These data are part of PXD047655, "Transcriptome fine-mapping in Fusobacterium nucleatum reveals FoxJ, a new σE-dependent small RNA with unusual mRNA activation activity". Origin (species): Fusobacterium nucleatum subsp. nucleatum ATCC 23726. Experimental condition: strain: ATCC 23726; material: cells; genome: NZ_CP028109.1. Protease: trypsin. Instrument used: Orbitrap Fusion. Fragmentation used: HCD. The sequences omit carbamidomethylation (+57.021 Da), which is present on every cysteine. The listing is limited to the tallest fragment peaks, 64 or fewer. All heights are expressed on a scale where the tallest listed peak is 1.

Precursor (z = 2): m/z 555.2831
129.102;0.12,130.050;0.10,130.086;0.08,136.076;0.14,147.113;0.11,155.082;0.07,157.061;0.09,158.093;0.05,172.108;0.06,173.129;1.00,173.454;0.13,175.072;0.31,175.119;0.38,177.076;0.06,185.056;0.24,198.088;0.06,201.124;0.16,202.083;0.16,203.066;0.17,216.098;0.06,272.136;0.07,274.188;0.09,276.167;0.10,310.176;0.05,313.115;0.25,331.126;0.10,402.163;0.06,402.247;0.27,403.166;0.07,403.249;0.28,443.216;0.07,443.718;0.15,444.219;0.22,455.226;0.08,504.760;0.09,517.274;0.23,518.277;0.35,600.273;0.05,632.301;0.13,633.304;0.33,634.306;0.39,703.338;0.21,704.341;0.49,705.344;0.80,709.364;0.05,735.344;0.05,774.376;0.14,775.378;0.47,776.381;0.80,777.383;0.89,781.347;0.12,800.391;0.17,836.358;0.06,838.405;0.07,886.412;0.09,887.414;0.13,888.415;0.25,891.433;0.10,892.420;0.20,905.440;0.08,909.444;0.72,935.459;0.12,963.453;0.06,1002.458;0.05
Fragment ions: 147.113: y_1+ +K, 310.176: y_2+ +Y, 709.364: y_5+ +REN, 838.405: y_6+ +E, 909.444: y_7+ +A, 455.226: y_7++, 504.760: y_8++ +V, 201.124: b_2+ +TV, 800.391: b_7+, 963.453: b_8+ +Y, 129.102: y_1-H2O+, 130.086: y_1-NH3+, 891.433: y_7-H2O+, 892.420: y_7-NH3+, 173.129: a_2+, 935.459: a_8+, 136.076: imm. Y
Sequence: TVAERENYK (99%)
Mods: none; Precursor error: +0.3 ppm; Matched intensity: 25%; Bond coverage: 6 of 8; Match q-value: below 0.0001; Organism: Fusobacterium nucleatum